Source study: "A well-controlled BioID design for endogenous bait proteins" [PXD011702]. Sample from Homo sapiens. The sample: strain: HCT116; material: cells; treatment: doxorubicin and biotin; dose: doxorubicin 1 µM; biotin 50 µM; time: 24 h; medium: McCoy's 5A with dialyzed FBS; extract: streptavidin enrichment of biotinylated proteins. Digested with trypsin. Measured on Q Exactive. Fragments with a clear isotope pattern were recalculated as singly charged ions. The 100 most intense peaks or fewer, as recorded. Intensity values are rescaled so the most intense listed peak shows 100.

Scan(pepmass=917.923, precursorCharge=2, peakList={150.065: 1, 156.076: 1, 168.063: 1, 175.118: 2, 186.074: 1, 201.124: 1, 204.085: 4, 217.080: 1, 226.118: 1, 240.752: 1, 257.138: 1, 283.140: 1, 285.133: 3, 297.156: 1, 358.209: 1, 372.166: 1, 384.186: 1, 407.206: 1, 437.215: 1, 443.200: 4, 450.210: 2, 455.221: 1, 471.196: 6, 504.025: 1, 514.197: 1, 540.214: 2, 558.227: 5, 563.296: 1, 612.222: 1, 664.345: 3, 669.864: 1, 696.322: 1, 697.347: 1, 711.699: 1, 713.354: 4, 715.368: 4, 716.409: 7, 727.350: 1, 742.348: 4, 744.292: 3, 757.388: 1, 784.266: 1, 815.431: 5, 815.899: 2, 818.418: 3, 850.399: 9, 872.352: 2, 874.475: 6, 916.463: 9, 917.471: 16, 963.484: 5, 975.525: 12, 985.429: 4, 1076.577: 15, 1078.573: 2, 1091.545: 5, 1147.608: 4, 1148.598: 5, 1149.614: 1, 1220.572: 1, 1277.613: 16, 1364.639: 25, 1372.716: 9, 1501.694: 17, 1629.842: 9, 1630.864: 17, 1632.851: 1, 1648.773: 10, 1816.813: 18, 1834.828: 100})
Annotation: 175.118 is y1 +R | 450.210 is y4 +GMS | 563.296 is y5 +L | 664.345 is y6 +T | 850.399 is y8 +GE | 963.484 is y9 +L | 1091.545 is y10 +Q | 1220.572 is y11 +E | 1277.613 is y12 +G | 1364.639 is y13 +S | 1501.694 is y14 +H | 1648.773 is y15 +F | 471.196 is b4 | 558.227 is b5 +S | 744.292 is b7 +GE | 872.352 is b8 +Q | 985.429 is b9 +L | 742.348 is y14-H2O^2 | 540.214 is b5-H2O | 443.200 is a4 | 1834.828 is p | 372.166 is internal-FHS
Top candidate: GEFHSGEQLGETLGMSR, 99%
Mods: none
Chemical formula: C76H119N23O28S
Theoretical neutral mass: 1833.8316 Da
Bond coverage: 12 of 16
From protein: Bifunctional ligase/repressor BirA (birA, P06709)
Location: 17-33
Organism: Escherichia coli
Observed mass: 1833.831 Da
Order taken from the database: G1-E2, G10-E11, G14-S16